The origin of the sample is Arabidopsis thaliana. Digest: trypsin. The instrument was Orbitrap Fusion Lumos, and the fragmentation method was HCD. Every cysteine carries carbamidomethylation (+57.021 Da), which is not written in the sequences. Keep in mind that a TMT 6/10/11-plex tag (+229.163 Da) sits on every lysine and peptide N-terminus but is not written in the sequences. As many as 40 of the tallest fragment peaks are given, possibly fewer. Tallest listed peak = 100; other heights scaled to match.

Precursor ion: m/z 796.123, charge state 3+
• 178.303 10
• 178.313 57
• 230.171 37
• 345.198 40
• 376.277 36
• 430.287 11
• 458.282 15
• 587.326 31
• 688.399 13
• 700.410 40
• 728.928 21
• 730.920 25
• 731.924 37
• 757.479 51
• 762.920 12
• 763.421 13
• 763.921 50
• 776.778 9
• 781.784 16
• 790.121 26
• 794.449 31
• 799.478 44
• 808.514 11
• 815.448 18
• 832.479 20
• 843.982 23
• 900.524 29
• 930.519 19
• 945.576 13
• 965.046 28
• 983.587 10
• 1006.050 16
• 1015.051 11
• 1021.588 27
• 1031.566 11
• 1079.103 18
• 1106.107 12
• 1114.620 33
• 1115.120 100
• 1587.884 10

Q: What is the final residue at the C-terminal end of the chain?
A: Lysine (K).

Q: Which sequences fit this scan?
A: DIELVMTQAGVSRPNAVK (prob. 99%)

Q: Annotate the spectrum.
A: 757.479 is y5+, 799.478 is b5+, 700.410 is b4+, 345.198 is b1+, 230.171 is cleaved tag, 376.277 is y1+, 587.326 is b3+, 794.449 is y13++, 900.524 is y15++, 965.046 is y16++, 1021.588 is y17++, 790.121 is prec-H2O+++, 843.982 is y14++, 728.928 is y12++, 930.519 is b6+, 815.448 is b13++, 1006.050 is b17++, 458.282 is b2+, 430.287 is a2+, 1031.566 is b7+, 983.587 is y7-NH3+, 1587.884 is y13+